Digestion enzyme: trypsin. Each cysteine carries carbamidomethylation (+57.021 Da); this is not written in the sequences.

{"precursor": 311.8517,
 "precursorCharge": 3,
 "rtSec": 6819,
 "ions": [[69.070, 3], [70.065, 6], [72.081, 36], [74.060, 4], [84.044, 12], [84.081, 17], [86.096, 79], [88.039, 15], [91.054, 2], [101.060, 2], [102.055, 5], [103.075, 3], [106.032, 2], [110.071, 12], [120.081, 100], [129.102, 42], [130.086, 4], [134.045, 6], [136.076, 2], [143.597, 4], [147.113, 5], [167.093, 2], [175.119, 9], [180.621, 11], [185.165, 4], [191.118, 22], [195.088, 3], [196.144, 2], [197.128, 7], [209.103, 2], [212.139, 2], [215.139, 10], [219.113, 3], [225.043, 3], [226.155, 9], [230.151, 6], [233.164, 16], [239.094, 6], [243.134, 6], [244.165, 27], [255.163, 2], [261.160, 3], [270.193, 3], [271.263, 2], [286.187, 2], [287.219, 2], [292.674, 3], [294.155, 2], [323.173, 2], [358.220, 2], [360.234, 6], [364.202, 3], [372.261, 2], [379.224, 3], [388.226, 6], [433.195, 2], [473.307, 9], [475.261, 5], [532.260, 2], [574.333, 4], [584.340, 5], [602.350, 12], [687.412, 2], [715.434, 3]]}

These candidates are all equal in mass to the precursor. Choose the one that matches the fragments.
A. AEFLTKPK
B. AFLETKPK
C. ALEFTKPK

Answer: B (AFLETKPK).

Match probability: 0.99
Identified fragments: y1 147.113, y1^2 74.060, y2 244.165, y3 372.261, y4 473.307, y5 602.350, y6 715.434, y6^2 358.220, b2 219.113, y1-H2O 129.102, y1-NH3 130.086, y2-H2O 226.155, y5-H2O 584.340, y5-H2O^2 292.674, a2 191.118, internal TK-H2O 212.139, internal LE-CO 215.139, internal TK 230.151, internal FL-CO 233.164, internal LE 243.134, internal FL 261.160, Imm-P 70.065, Imm-E-H2O 84.044, Imm-K-NH3 84.081, Imm-L/I 86.096, Imm-E 102.055, Imm-F 120.081